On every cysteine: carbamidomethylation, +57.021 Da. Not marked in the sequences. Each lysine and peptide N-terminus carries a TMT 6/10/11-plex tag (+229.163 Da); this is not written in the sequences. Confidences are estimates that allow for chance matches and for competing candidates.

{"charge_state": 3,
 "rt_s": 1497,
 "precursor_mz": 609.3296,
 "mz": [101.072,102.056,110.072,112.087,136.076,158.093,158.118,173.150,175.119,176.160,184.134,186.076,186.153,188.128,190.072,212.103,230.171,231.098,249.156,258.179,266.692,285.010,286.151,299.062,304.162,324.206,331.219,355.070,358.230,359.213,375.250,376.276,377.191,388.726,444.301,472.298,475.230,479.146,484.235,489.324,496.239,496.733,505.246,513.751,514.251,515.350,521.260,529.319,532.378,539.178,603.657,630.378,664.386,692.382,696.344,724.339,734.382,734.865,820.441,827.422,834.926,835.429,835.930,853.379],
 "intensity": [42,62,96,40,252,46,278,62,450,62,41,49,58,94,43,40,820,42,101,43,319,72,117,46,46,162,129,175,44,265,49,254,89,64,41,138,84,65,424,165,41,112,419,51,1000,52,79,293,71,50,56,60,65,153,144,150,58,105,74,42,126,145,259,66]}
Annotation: y1+ at 175.119 | y2+ at 532.378 | y2++ at 266.692 | y3++ at 324.206 | y4++ at 388.726 | b1+ at 359.213 | b2+ at 472.298 | y1-NH3+ at 158.093 | y2-NH3+ at 515.350 | y2-NH3++ at 258.179 | y3-NH3+ at 630.378 | a1+ at 331.219 | a2+ at 444.301 | p-NH3+++ at 603.657 | immonium E at 102.056 | immonium R-NH3 at 112.087 | tag ion at 230.171
Call: ELFDRCEN(+0.98)KR
Est. probability: 99%
Molecular formula: C72[13C]8H130N20[15N]2O24S
Precursor mass error: +6.1 ppm
Intensity explained: 31%
Cleavages seen: 6 of 9
Source protein: ADP-ribosylation factor-binding protein GGA3 (Gga3, Q8BMI3)
Position in protein: 250-259
Protein's organism: Mus musculus
Stretches of unproven order: F3-C6

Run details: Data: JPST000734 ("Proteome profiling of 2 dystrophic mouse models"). The sample comes from Mus musculus. Conditions of this sample: strain: C57BL/6 background; material: tibialis anterior muscle; health: mixed: healthy and Duchenne muscular dystrophy models; multiplexed genotypes: wild type, mdx, mdx52 (3 mice each); fraction: IEF fraction 41. The peptides result from digestion with trypsin. The fragmentation method was HCD, and the measurements were made on Q Exactive.